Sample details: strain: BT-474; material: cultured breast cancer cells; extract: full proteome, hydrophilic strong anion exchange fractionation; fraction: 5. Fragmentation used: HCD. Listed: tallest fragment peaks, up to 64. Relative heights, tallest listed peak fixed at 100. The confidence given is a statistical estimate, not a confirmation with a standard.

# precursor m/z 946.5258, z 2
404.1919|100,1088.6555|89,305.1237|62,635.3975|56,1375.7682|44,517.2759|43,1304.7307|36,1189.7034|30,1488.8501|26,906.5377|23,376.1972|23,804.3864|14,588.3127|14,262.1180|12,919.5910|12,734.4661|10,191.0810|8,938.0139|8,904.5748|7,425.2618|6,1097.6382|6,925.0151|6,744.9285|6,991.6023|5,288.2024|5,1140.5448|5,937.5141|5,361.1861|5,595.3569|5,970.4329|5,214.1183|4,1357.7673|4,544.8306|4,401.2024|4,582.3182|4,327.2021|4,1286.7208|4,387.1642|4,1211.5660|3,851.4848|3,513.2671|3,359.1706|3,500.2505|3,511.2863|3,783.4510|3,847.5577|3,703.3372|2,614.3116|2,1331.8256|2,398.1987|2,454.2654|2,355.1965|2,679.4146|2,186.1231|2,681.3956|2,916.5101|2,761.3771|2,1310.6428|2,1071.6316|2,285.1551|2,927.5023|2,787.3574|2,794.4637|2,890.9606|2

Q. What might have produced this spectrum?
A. (+43.01)-FNVLADTPSGLVPLHLR (confidence 99%)

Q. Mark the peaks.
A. y2 at 288.20 | y3 at 425.26 | y5 at 635.40 | y6 at 734.47 | y7 at 847.56 | y8 at 904.57 | y9 at 991.60 | y10 at 1088.66 | y10++ at 544.83 | y11 at 1189.70 | y11++ at 595.36 | y12 at 1304.73 | y13 at 1375.77 | y14 at 1488.85 | y14++ at 744.93 | y15++ at 794.46 | y16++ at 851.48 | b1 at 191.08 | b2 at 305.12 | b3 at 404.19 | b4 at 517.28 | b5 at 588.31 | b6 at 703.34 | b7 at 804.39 | y10-NH3 at 1071.63 | y12-H2O at 1286.72 | y13-H2O at 1357.77 | b3-NH3 at 387.16 | b4-NH3 at 500.25 | b7-NH3 at 787.36 | a3 at 376.20 | precursor-H2O++ at 937.51 | precursor-NH3++ at 938.01 | int(NV-CO) at 186.12 | int(NV) at 214.12 | int(NVL) at 327.20 | int(PSGL) at 355.20 | int(LADT) at 401.20 | int(PSGLV) at 454.27

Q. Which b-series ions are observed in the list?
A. b1, b2, b3, b4, b5, b6 and b7.